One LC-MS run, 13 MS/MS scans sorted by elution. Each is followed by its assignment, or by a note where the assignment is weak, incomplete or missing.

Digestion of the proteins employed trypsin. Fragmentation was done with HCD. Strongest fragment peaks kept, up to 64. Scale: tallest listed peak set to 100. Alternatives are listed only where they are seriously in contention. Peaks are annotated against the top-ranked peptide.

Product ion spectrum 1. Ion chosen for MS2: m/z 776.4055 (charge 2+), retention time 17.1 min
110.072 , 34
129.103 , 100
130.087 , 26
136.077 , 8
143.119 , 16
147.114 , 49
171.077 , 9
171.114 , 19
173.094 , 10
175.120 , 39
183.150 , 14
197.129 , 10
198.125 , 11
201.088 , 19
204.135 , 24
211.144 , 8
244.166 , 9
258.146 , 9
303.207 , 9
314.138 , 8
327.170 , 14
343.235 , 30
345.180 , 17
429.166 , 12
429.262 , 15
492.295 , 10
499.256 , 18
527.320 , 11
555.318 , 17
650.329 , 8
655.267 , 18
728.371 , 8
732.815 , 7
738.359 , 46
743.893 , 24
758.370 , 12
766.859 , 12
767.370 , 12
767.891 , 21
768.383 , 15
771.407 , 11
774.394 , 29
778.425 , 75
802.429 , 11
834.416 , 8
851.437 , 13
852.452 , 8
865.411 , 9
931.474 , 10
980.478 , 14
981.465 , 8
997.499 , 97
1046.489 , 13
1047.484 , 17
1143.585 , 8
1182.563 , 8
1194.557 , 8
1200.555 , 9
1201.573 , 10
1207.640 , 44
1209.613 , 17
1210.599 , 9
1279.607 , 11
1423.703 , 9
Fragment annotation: 129.103 -> y1-H2O, 130.087 -> y1-NH3, 147.114 -> y1, 198.125 -> b2-H2O, 314.138 -> int. SEP, 327.170 -> b3-H2O, 343.235 -> y3, 345.180 -> b3, 499.256 -> y9++, 527.320 -> a5, 555.318 -> b5, 767.891 -> precursor-NH3++, 771.407 -> y7, 852.452 -> b8, 980.478 -> y9-NH3, 997.499 -> y9, 1207.640 -> y11, 1423.703 -> y13
Ranking:
  KSEPIPEANNEPVK (99%)
PTMs: none; Bond coverage: 7 of 13; Measured neutral mass: 1550.796 Da

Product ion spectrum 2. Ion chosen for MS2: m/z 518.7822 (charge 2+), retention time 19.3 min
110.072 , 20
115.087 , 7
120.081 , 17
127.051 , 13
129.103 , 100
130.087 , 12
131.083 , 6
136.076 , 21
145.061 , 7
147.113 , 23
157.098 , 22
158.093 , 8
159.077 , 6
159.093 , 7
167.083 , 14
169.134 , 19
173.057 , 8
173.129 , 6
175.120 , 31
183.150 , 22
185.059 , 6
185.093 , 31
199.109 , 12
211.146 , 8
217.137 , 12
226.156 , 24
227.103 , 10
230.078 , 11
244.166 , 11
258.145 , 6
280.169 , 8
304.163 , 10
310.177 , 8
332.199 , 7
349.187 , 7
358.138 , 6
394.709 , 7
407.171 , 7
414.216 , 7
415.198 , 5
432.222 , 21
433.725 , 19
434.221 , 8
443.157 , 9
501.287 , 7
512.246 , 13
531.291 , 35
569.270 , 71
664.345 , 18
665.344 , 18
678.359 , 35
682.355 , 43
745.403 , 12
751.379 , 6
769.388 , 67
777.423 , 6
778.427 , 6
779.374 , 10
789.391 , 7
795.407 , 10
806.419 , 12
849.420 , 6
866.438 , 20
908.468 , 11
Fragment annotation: 129.103 -> y1-H2O, 130.087 -> y1-NH3, 136.076 -> imm. Y, 147.113 -> y1, 159.093 -> imm. W, 332.199 -> y3, 349.187 -> b3, 745.403 -> y7, 908.468 -> y8
Ranking:
  KYGGWLNAK (90%)
PTMs: none; Bond coverage: 5 of 8; Measured neutral mass: 1035.550 Da
Likely interfering peptide: DNQFVQER/2 at m/z 518.25, with 175.120 -> y1, 230.078 -> b2, 304.163 -> y2, 358.138 -> b3, 432.222 -> y3, 531.291 -> y4, 678.359 -> y5, 806.419 -> y6

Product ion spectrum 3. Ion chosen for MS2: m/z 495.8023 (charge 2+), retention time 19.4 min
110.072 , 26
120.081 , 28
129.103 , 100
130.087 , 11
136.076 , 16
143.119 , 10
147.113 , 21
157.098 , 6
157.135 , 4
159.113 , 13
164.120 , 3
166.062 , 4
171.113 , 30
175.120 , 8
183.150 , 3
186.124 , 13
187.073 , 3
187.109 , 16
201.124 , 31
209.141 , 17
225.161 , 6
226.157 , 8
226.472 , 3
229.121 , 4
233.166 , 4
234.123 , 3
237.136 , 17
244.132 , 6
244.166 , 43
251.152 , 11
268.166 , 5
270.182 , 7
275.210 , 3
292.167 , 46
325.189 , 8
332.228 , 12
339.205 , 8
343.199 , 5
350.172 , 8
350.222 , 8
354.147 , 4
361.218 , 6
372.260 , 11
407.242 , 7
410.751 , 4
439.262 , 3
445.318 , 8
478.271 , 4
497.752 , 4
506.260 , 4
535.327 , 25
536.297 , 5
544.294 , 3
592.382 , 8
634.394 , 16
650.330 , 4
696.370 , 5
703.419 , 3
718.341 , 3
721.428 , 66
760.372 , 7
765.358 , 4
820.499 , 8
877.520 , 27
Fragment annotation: 129.103 -> y1-H2O, 130.087 -> y1-NH3, 136.076 -> imm. Y, 143.119 -> a2, 147.113 -> y1, 171.113 -> b2, 226.157 -> y2-H2O, 244.132 -> int. GVS, 244.166 -> y2, 268.166 -> y4++, 270.182 -> b3, 339.205 -> b4-H2O, 343.199 -> int. GVSV, 350.172 -> int. SVY, 361.218 -> y6++, 372.260 -> y3, 410.751 -> y7++, 439.262 -> y8++, 478.271 -> int. SVYK, 535.327 -> y4, 634.394 -> y5, 703.419 -> y6-H2O, 721.428 -> y6, 820.499 -> y7, 877.520 -> y8
Ranking:
  LGVSVYKPK (99%)
PTMs: none; Bond coverage: 8 of 8; Measured neutral mass: 989.590 Da

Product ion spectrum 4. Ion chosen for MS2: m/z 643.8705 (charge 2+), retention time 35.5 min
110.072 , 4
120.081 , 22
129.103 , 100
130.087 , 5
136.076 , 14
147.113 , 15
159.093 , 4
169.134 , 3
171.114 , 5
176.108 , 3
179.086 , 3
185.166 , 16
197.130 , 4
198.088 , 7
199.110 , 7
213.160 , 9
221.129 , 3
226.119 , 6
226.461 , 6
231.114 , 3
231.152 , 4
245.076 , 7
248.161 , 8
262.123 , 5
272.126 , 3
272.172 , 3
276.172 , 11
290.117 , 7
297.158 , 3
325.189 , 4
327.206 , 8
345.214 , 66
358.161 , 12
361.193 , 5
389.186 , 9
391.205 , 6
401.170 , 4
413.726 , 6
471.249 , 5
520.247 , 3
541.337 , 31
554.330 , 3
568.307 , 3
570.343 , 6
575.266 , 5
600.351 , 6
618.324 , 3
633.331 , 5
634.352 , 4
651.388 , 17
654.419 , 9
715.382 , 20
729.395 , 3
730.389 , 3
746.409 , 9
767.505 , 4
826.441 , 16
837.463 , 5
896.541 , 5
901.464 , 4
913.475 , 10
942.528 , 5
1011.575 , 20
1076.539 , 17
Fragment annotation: 120.081 -> imm. F, 129.103 -> y1-H2O, 130.087 -> y1-NH3, 147.113 -> y1, 169.134 -> int. PV-CO, 171.114 -> int. PT-CO, 197.130 -> int. PV, 199.110 -> int. PT, 245.076 -> int. DE, 248.161 -> y2, 276.172 -> b2, 327.206 -> y3-H2O, 345.214 -> y3, 358.161 -> int. DEI, 391.205 -> b3, 413.726 -> b7-NH3++, 471.249 -> int. DEII, 520.247 -> b4, 541.337 -> y5, 570.343 -> y10++, 633.331 -> b5, 654.419 -> y6, 729.395 -> b6-NH3, 746.409 -> b6, 767.505 -> y7, 826.441 -> b7-NH3, 896.541 -> y8, 942.528 -> b8, 1011.575 -> y9
Ranking:
  FKDEIIPVPTK (99%)
PTMs: none; Bond coverage: 9 of 10; Measured neutral mass: 1285.726 Da

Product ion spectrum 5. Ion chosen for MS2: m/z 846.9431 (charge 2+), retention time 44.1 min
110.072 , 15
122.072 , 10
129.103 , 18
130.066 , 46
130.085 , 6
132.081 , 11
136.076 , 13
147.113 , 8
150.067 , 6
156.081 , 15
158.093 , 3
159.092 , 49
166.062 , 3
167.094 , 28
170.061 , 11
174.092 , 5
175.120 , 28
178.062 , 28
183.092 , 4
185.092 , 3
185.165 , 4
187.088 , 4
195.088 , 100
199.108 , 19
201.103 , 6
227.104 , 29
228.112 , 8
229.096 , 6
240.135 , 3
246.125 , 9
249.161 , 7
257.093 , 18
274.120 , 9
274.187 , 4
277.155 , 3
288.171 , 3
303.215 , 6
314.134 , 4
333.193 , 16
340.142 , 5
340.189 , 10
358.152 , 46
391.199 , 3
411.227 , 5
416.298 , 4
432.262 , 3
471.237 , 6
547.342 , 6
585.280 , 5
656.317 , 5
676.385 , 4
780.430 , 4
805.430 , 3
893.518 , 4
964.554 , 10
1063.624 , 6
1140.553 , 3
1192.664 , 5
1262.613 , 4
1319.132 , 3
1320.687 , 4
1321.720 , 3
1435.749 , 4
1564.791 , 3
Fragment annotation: 136.076 -> imm. Y, 158.093 -> y1-NH3, 175.120 -> y1, 240.135 -> b2-H2O, 274.187 -> y2, 780.430 -> y6, 893.518 -> y7, 964.554 -> y8, 1063.624 -> y9, 1192.664 -> y10, 1435.749 -> y12, 1564.791 -> y13
Ranking:
  KEDQEVALTYLEVR (90%)
PTMs: none; Bond coverage: 9 of 13; Measured neutral mass: 1691.872 Da

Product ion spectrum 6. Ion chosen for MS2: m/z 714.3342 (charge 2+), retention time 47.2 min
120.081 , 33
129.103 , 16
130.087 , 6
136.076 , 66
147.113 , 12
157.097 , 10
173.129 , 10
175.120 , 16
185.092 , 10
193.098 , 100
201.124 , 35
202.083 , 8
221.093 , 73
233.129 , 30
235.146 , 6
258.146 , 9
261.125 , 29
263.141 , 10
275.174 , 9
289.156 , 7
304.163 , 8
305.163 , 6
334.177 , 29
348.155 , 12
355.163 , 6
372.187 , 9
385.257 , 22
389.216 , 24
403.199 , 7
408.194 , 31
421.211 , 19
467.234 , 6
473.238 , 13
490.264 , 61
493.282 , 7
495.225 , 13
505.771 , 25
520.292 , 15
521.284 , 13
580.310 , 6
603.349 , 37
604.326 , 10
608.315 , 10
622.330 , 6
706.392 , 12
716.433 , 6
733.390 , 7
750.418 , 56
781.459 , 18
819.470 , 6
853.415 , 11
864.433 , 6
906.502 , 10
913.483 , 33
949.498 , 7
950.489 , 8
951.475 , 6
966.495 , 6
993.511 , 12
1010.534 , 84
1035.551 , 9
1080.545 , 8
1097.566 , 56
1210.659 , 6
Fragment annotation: 120.081 -> imm. F, 175.120 -> y1, 305.163 -> y2-NH3, 520.292 -> y4, 706.392 -> y6, 819.470 -> y7, 906.502 -> y8, 1035.551 -> y9
Ranking:
  NMM[Oxidation]ESLSVPTFR (85%)
PTMs: oxidation on M3; Bond coverage: 6 of 11; Measured neutral mass: 1426.654 Da

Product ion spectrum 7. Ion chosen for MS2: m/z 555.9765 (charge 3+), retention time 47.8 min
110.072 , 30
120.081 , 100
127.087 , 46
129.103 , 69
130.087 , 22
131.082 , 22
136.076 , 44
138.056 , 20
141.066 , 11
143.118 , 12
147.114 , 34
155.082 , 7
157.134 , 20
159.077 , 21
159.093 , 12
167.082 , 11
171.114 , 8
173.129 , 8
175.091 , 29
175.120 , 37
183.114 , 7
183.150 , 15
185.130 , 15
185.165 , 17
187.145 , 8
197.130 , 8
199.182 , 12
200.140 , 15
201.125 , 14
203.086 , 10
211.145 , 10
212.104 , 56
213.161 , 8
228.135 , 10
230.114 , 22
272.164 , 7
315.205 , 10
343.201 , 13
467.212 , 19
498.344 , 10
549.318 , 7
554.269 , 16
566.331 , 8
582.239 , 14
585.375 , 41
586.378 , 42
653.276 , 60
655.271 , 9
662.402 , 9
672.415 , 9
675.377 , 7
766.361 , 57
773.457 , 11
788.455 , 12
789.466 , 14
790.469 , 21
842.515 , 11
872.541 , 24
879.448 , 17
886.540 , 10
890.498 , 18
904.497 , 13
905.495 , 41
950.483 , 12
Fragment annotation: 110.072 -> imm. H, 129.103 -> y1-H2O, 130.087 -> y1-NH3, 131.082 -> a2, 141.066 -> b2-H2O, 147.114 -> y1, 159.077 -> b2, 212.104 -> b3-H2O, 230.114 -> b3, 343.201 -> y4-NH3, 675.377 -> y7, 788.455 -> y8
Ranking:
  ASAGILDHIIVESGGVK (90%)
PTMs: none; Bond coverage: 5 of 16; Measured neutral mass: 1664.908 Da

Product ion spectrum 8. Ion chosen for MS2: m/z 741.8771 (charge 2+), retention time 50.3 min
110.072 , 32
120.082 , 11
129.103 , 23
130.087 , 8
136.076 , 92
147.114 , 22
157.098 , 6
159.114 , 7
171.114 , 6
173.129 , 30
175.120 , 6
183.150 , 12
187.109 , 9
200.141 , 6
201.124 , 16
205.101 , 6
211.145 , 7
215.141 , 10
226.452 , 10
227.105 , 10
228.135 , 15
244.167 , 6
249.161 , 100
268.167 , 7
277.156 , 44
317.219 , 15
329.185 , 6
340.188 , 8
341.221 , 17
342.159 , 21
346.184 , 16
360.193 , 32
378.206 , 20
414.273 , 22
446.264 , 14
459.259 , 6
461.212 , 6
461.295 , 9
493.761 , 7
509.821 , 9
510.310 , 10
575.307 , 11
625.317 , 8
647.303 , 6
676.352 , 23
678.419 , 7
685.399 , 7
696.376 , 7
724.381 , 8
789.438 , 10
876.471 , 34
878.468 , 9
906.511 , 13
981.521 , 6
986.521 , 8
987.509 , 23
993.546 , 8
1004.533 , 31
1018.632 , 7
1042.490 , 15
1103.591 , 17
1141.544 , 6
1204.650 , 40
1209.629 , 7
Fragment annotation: 129.103 -> y1-H2O, 130.087 -> y1-NH3, 136.076 -> imm. Y, 147.114 -> y1, 159.114 -> a2, 187.109 -> b2, 696.376 -> y5, 906.511 -> y7, 993.546 -> y8
Ranking:
  VSDSTSPLWYSIK (90%)
PTMs: none; Bond coverage: 5 of 12; Measured neutral mass: 1481.740 Da

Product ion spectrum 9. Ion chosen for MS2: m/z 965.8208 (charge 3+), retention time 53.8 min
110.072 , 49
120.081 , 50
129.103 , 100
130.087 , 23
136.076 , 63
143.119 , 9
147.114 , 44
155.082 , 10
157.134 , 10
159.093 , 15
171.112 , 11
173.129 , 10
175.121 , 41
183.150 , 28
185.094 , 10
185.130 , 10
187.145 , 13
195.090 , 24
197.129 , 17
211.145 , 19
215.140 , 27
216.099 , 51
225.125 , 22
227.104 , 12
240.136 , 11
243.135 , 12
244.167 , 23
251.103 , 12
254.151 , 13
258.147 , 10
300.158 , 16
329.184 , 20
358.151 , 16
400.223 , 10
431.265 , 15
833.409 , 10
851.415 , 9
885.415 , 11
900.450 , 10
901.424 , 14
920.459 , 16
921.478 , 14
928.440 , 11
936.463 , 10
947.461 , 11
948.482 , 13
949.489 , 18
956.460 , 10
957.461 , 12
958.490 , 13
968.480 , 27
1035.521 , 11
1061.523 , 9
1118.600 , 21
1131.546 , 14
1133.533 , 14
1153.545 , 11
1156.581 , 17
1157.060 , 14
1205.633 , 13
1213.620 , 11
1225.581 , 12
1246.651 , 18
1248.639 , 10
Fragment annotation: 110.072 -> imm. H, 120.081 -> imm. F, 129.103 -> y1-H2O, 130.087 -> y1-NH3, 147.114 -> y1, 216.099 -> b2, 258.147 -> y2-NH3, 329.184 -> b3, 400.223 -> b4, 431.265 -> y4, 833.409 -> y8, 1035.521 -> y20++, 1133.533 -> y11, 1156.581 -> y23++, 1246.651 -> y12, 1248.639 -> y25++
Ranking:
  SQLAALGNAGQGFSPHIINVSTGEDVGQK (90%)
PTMs: none; Bond coverage: 10 of 28; Measured neutral mass: 2894.441 Da

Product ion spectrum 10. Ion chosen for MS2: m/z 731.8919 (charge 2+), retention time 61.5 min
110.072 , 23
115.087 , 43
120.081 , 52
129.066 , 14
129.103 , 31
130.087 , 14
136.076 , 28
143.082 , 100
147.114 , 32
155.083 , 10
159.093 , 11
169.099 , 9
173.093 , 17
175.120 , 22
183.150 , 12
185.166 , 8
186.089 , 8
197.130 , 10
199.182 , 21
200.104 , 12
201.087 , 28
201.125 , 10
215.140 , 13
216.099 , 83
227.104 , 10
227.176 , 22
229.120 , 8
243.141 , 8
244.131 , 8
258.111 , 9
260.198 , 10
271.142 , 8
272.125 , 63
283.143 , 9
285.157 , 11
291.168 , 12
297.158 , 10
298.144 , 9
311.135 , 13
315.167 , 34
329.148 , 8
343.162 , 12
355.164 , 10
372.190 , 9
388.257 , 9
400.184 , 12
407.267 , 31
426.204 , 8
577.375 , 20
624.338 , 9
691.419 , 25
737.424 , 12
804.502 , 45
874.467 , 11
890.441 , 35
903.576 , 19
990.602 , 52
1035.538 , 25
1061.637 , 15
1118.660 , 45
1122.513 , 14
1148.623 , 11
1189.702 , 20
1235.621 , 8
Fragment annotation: 129.103 -> y1-H2O, 130.087 -> y1-NH3, 147.114 -> y1, 201.125 -> y2-NH3, 216.099 -> b2, 297.158 -> b3-H2O, 298.144 -> b3-NH3, 315.167 -> b3, 388.257 -> y4, 1035.538 -> y10, 1148.623 -> y11
Ranking:
  TNVLGTMNMLGLAK (90%)
PTMs: none; Bond coverage: 5 of 13; Measured neutral mass: 1461.769 Da
Likely interfering peptide: AAEAGASVLNGLFLK/2 at m/z 730.91, with 143.082 -> b2, 260.198 -> y2, 272.125 -> b3, 343.162 -> b4, 400.184 -> b5, 407.267 -> y3, 577.375 -> y5, 691.419 -> y6, 804.502 -> y7, 903.576 -> y8, 990.602 -> y9, 1061.637 -> y10, 1118.660 -> y11, 1189.702 -> y12

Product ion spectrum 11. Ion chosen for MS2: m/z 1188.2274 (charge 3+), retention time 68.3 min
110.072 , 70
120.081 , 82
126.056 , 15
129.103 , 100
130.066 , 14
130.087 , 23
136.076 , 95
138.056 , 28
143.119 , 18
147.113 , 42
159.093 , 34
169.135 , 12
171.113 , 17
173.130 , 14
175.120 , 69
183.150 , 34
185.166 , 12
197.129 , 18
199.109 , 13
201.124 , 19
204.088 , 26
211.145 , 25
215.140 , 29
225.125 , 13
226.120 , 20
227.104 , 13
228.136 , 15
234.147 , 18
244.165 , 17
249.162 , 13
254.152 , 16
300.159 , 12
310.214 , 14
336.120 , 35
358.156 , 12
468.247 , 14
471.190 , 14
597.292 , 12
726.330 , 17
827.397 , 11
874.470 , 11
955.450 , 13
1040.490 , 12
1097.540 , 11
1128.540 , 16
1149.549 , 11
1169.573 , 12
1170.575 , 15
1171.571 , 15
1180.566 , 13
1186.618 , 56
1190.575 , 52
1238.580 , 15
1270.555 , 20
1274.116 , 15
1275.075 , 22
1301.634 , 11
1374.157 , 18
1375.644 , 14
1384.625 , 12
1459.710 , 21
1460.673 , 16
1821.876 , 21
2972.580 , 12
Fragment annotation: 110.072 -> imm. H, 120.081 -> imm. F, 129.103 -> y1-H2O, 130.087 -> y1-NH3, 136.076 -> imm. Y, 147.113 -> y1, 199.109 -> y3++, 228.136 -> int. VAG, 234.147 -> y2, 300.159 -> int. LGE, 336.120 -> b3, 468.247 -> y4, 597.292 -> y5, 726.330 -> y6, 955.450 -> y9, 1128.540 -> y21++, 1238.580 -> y23++, 1270.555 -> y12, 1274.116 -> y24++, 1374.157 -> y26++, 1821.876 -> y17
Ranking:
  YGDYFGITVAGYPEAHPEVILGEEGATEEAYSK (90%)
PTMs: none; Bond coverage: 14 of 32; Measured neutral mass: 3561.660 Da

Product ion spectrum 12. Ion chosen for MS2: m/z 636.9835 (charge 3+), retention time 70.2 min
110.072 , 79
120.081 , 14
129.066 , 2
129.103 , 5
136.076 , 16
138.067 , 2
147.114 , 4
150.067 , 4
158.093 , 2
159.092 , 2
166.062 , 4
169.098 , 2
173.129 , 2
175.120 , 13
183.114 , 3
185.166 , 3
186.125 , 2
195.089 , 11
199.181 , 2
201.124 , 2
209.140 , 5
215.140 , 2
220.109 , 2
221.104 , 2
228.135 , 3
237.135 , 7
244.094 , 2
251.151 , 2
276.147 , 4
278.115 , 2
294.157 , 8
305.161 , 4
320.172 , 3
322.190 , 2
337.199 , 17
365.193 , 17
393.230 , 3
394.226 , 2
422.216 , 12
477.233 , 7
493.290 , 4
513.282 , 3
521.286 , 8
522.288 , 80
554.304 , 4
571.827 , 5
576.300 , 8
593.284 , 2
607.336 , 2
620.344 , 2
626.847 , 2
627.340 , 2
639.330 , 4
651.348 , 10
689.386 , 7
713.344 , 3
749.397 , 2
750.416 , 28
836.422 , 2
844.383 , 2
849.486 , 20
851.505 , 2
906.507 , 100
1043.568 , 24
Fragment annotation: 129.103 -> y1-H2O, 136.076 -> imm. Y, 147.114 -> y1, 159.092 -> imm. W, 169.098 -> b2, 477.233 -> y4, 576.300 -> y5, 689.386 -> y6, 713.344 -> b7, 844.383 -> b8
Ranking:
  APAVGWMMYNVLVSNEK (90%)
PTMs: none; Bond coverage: 7 of 16; Measured neutral mass: 1907.929 Da

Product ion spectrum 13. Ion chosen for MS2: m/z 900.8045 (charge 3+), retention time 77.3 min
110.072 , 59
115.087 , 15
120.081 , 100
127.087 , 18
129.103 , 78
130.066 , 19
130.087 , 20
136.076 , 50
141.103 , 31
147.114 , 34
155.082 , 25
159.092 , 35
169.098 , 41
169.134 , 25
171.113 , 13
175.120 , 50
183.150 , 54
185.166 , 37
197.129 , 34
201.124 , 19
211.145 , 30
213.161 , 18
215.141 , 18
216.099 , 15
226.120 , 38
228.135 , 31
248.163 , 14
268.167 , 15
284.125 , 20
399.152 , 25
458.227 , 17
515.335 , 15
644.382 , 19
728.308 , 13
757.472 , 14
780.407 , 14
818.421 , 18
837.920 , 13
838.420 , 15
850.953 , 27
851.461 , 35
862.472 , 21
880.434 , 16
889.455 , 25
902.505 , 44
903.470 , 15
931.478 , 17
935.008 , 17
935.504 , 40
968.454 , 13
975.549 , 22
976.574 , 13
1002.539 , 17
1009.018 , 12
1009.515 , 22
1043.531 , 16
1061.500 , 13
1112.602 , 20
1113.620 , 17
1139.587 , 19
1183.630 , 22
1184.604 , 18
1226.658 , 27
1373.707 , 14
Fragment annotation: 110.072 -> imm. H, 120.081 -> imm. F, 159.092 -> imm. W, 175.120 -> y1, 228.135 -> b2, 458.227 -> b4, 780.407 -> y13++, 818.421 -> y6, 837.920 -> y14++, 838.420 -> y14++ 13C, 889.455 -> y7, 1002.539 -> y8, 1009.018 -> y18++, 1009.515 -> y18++ 13C, 1373.707 -> y11
Ranking:
  INTEILGVSVDSVFSHLAWVQTER (45%)
  LNTEILGVSVDSVFSHLAWVQTER (45%)
The sequence fits with Ile and with Leu.
Measured neutral mass: 2699.392 Da